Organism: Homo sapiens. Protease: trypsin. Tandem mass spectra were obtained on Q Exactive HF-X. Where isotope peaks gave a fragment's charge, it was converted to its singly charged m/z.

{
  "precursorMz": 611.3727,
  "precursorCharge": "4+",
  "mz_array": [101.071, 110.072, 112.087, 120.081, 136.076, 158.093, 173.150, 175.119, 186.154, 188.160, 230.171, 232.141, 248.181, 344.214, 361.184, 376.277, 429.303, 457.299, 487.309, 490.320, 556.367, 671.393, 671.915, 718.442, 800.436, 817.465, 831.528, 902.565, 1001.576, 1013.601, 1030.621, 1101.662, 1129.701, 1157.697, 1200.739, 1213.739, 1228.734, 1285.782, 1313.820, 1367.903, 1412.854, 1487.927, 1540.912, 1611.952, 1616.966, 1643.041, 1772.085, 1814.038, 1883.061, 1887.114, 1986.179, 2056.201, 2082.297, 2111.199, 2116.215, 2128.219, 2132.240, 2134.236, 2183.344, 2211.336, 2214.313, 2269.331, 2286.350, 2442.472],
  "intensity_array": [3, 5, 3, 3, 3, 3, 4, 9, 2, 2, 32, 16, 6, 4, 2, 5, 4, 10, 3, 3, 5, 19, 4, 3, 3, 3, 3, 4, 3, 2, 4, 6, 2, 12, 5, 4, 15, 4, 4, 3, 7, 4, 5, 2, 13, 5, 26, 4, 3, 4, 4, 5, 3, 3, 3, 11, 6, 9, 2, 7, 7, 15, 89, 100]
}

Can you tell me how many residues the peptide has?
The peptide has 17 residues.

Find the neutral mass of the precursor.
A neutral mass of 2441.462 Da follows from (m/z − 1.00728) × 4.

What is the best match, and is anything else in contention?
[TMT6plex]-GGLVDEK[TMT6plex]ALAQALK[TMT6plex]EGR
Estimated confidence: very high, 99%

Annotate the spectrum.
175.119 -> y1 | 232.141 -> y2 | 361.184 -> y3 | 718.442 -> y4 | 831.528 -> y5 | 902.565 -> y6 | 1030.621 -> y7 | 1101.662 -> y8 | 1285.782 -> y10 | 1643.041 -> y11 | 1772.085 -> y12 | 1887.114 -> y13 | 1986.179 -> y14 | 344.214 -> b2 | 457.299 -> b3 | 556.367 -> b4 | 671.393 -> b5 | 800.436 -> b6 | 1157.697 -> b7 | 1228.734 -> b8 | 1412.854 -> b10 | 1540.912 -> b11 | 1611.952 -> b12 | 2082.297 -> b14 | 2211.336 -> b15 | 158.093 -> y1-NH3 | 1013.601 -> y7-NH3 | 429.303 -> a3 | 1129.701 -> a7 | 1200.739 -> a8 | 2183.344 -> a15 | 2442.472 -> parent | 101.071 -> immonium Q | 112.087 -> immonium R-NH3 | 230.171 -> intact tag

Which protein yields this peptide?
C-terminal-binding protein 1 (CTBP1, Q13363), residues 267 to 283; the same sequence is also encoded elsewhere (other genes: 1).